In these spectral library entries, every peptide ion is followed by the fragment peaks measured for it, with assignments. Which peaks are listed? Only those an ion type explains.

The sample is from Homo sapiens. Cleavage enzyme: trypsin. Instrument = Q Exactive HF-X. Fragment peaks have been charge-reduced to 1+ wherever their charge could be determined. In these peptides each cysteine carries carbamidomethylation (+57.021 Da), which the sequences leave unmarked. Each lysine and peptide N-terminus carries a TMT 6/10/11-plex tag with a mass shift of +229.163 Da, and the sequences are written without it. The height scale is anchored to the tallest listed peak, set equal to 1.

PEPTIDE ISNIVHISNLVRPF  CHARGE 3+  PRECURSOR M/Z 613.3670
110.071/0.380 <immonium H>
120.081/0.063 <immonium F>
230.171/1.000 <intact tag>
263.140/0.044 <y(2)>
315.167/0.055 <int(SNI)>
315.260/0.241 <a(1)>
343.255/0.408 <b(1)>
402.215/0.025 <y(3)-NH3>
430.287/0.041 <b(2)>
516.335/0.027 <a(3)>
544.331/0.278 <b(3)>
657.415/0.220 <b(4)>
745.439/0.022 <y(6)>
756.484/0.154 <b(5)>
832.470/0.067 <y(7)>
893.543/0.032 <b(6)>
945.553/0.038 <y(8)>
1082.613/0.060 <y(9)>
Match probability: 0.99

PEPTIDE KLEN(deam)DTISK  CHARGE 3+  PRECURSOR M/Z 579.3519
102.055/0.035 <immonium E>
230.171/1.000 <intact tag>
376.277/0.287 <y(1)>
415.282/0.077 <b(3)++>
463.309/0.225 <y(2)>
472.796/0.214 <b(4)++>
559.435/0.098 <a(1)>
576.393/0.054 <y(3)>
587.430/0.122 <b(1)>
672.519/0.077 <a(2)>
677.441/0.150 <y(4)>
700.514/0.051 <b(2)>
801.561/0.115 <a(3)>
1059.611/0.335 <b(5)>
Match probability: 0.99

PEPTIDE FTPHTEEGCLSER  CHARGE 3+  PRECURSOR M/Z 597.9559
102.055/0.088 <immonium E>
110.072/0.425 <immonium H>
112.087/0.088 <immonium R-NH3>
133.043/0.049 <immonium C(cam)>
158.093/0.107 <y(1)-NH3>
175.120/0.570 <y(1)>
230.171/1.000 <intact tag>
377.240/0.152 <b(1)>
391.195/0.055 <y(3)>
450.293/0.054 <a(2)>
460.277/0.075 <b(2)-H2O>
478.288/0.630 <b(2)>
547.346/0.063 <a(3)>
684.405/0.145 <a(4)>
712.401/0.176 <b(4)>
721.333/0.149 <y(6)>
795.438/0.099 <b(5)-H2O>
813.447/0.073 <b(5)>
850.375/0.058 <y(7)>
1080.466/0.121 <y(9)>
Match probability: 0.99